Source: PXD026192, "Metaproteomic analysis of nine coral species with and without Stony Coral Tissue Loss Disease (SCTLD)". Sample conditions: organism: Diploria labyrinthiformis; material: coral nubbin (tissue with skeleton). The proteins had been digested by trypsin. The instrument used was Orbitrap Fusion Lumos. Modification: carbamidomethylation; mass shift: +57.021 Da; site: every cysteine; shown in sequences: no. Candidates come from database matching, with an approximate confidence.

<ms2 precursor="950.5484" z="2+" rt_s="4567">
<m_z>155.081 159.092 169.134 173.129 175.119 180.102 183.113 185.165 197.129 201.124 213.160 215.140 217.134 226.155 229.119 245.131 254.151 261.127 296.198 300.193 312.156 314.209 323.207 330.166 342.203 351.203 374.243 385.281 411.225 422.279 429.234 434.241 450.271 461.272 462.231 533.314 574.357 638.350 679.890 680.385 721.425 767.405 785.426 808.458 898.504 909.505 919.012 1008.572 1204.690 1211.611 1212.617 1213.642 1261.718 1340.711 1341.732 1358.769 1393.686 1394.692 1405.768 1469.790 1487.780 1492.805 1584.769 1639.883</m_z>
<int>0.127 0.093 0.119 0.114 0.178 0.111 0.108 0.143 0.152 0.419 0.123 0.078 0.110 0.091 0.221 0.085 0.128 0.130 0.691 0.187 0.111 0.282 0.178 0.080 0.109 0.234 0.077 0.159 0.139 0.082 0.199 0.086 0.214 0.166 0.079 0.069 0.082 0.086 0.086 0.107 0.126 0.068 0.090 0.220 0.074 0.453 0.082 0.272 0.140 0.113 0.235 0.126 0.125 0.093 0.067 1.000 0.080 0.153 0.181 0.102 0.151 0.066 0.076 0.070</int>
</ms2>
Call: ISLVEPGPVVTSFISNLK, firm, 99%
Chemical formula: C88H146N20O26; Calculated mass: 1899.0717 Da; Matched intensity: 64%; Backbone bonds with an ion: 12 of 17; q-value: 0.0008; Observed mass: 1899.082 Da
What each peak is:
374.243	y3
461.272	y4
574.357	y5
721.425	y6
808.458	y7
909.505	y8
1008.572	y9
1204.690	y11
1261.718	y12
1358.769	y13
679.890	y13++
201.124	b2
314.209	b3
1341.732	y13-NH3
1469.790	y14-H2O
785.426	y15-NH3++
183.113	b2-H2O
296.198	b3-H2O
173.129	a2
155.081	internal-PG
169.134	internal-PV-CO
185.165	internal-LV-CO
197.129	internal-PV
213.160	internal-LV
229.119	internal-VE
254.151	internal-GPV
300.193	internal-SLV
342.203	internal-LVE
351.203	internal-PGPV
429.234	internal-SLVE
450.271	internal-PGPVV